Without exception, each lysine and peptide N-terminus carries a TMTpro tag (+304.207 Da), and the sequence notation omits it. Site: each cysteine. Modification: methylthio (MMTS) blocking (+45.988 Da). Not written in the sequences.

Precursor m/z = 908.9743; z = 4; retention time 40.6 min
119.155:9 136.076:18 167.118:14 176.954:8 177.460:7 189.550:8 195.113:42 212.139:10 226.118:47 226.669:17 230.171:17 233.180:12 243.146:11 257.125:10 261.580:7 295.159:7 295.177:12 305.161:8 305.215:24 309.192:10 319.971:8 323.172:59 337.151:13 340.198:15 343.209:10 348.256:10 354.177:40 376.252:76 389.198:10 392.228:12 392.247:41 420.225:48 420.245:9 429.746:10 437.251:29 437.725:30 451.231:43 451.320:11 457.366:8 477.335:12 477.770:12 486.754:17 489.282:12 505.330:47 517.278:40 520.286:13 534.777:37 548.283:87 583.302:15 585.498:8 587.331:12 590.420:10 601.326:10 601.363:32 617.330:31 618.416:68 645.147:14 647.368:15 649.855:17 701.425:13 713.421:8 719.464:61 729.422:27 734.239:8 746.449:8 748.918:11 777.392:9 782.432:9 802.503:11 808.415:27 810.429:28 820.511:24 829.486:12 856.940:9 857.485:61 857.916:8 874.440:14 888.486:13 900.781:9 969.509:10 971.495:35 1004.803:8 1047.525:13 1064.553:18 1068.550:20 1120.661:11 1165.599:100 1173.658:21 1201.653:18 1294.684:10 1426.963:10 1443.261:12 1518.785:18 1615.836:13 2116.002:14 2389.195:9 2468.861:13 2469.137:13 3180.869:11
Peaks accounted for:
343.21: y3
777.39: y7
389.20: y7²⁺
874.44: y8
437.73: y8²⁺
971.50: y9
1068.55: y10
534.78: y10²⁺
1165.60: y11
583.30: y11²⁺
1518.79: y14
1615.84: y15
808.42: y15²⁺
856.94: y16²⁺
376.25: b1
601.36: b3
729.42: b4
857.49: b5
348.26: a1
701.43: a4
829.49: a5
323.17: internal QPP
354.18: internal PQQ
420.23: internal QPPP
451.23: internal QQPP
517.28: internal PPPPQ
548.28: internal PPPQQ
136.08: Imm-Y
305.22: whole tag
Best match: APQQQPPPQQPPPPQPPPQQPPPPPSYSPAR
Certainty: 90%
Also possible: n/a
Mods: only the fixed ones
Molecular formula: C160[13C]7H251N43[15N]2O46
Theoretical neutral mass: 3631.8860 Da
Explained intensity: 46%
Protein: Heterogeneous nuclear ribonucleoprotein U-like protein 1 (HNRNPUL1, Q9BUJ2)
Position in protein: 691-721
Organism: Homo sapiens
Order not shown by the fragments: P2-Q3, P6-Q15, P18-Q20, P25-S28, P29-R31

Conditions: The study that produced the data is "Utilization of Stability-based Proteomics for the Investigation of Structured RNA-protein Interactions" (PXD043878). The sample was sourced from Homo sapiens. The peptides come from proteins digested with trypsin. The instrument was Orbitrap Exploris 480, and the fragmentation method was HCD.